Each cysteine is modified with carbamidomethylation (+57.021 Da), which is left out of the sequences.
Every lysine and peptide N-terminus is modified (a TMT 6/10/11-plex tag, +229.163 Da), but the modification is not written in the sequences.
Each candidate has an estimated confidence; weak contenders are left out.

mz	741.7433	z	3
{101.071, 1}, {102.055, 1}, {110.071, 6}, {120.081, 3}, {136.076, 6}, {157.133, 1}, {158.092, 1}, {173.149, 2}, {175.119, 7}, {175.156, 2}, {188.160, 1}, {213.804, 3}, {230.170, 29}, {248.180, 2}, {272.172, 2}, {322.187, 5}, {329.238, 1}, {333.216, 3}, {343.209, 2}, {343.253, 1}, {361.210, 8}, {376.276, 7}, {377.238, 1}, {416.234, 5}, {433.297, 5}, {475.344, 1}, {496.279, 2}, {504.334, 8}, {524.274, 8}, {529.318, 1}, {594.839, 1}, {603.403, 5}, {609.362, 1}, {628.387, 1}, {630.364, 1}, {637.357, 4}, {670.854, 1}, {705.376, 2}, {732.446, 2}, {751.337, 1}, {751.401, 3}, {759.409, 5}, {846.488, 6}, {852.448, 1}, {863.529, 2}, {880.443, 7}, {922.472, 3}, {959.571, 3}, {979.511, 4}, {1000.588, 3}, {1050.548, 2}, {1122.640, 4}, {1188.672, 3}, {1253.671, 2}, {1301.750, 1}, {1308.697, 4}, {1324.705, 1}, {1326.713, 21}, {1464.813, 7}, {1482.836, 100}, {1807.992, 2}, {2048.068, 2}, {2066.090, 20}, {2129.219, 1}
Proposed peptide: ADLTEYLSTHYKAPR
P(correct): 99%
Elemental formula: C95[13C]8H161N23[15N]2O29; Calculated monoisotopic mass: 2222.2101 Da; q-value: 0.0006; Source protein: Cytochrome b-c1 complex subunit 1, mitochondrial (UQCRC1, P31930); Taxon: Homo sapiens; Neutral mass: 2222.208 Da; Order not shown by the fragments: A1-D2, S8-T9, Y11-K12
Labelled peaks:
tag ion	230.170
y(1)	175.119
y(10)	1464.813
imm. H	110.071
imm. Y	136.076
b(5)	759.409
b(2)	416.234
y(8)	1188.672
b(6)	922.472
y(6)	1000.588
y(13)	1807.992
y(3)	343.209
y(2)	272.172
y(5)	863.529
b(4)	630.364
y(1)-NH3	158.092
y(8)²⁺	594.839
y(9)	1301.750
imm. E	102.055
b(3)	529.318

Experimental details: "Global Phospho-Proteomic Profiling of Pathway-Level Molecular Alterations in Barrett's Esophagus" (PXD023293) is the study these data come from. Material from Homo sapiens was analysed. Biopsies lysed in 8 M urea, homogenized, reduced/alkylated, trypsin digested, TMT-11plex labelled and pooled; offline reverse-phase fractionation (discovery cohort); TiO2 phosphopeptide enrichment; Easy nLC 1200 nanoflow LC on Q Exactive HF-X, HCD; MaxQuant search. Sample details: material: esophageal biopsy; multiplexed: Barrett's esophagus, paired adjacent normal and non-Barrett's control biopsies. Proteins were cut into peptides with trypsin. The data come from Q Exactive HF-X. Note that fragments of known charge are reported as if singly charged.